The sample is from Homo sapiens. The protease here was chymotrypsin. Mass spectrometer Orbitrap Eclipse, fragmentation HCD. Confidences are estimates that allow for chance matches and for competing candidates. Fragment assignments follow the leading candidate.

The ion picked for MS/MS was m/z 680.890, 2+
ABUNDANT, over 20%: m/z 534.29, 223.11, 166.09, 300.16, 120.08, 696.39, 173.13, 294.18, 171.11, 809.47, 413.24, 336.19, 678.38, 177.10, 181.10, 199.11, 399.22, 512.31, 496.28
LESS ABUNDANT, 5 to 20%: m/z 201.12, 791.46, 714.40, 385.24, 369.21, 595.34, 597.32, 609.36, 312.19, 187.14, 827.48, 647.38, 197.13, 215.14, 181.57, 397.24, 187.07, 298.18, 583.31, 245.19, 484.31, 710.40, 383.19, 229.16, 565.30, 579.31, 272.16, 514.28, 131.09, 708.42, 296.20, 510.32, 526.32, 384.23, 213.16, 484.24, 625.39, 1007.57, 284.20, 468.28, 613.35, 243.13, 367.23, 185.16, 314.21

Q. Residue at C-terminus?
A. The residue is phenylalanine (F).

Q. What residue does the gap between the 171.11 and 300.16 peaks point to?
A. The residue mass of glutamate (E) is 129.04, which matches the gap of 129.05.

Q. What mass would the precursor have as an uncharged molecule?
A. 1359.765 Da; that is (m/z − 1.00728) times 2.

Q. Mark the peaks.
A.
166.09 y1
223.11 y2
336.19 y3
534.29 y5
647.38 y6
171.11 b2
300.16 b3
413.24 b4
512.31 b5
613.35 b6
714.40 b7
827.48 b8
595.34 b6-H2O
696.39 b7-H2O
809.47 b8-H2O
1007.57 b10-H2O
272.16 a3
385.24 a4
484.31 a5
173.13 internal VT-CO
181.10 internal PT-H2O
185.16 internal IV-CO
187.07 internal GE
187.14 internal TI-CO
197.13 internal TI-H2O
199.11 internal PT
201.12 internal VT
213.16 internal IV
215.14 internal TI
243.13 internal EI
294.18 internal TIP-H2O
296.20 internal IVT-H2O
312.19 internal TIP
314.21 internal IVT
369.21 internal PTIG
399.22 internal GEIV
120.08 imm F

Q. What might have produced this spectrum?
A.
1) LGEIVTTIPTIGF (confident)

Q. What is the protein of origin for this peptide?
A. ADP-ribosylation factor 1 (ARF1, P84077), residues 39 to 51 (not unique: other genes encoding it, 3).

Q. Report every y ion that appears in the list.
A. y1, y2, y3, y5 and y6.

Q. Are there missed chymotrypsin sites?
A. Missed cleavage count: 1; located after L1.

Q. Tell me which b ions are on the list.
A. b2, b3, b4, b5, b6, b7 and b8.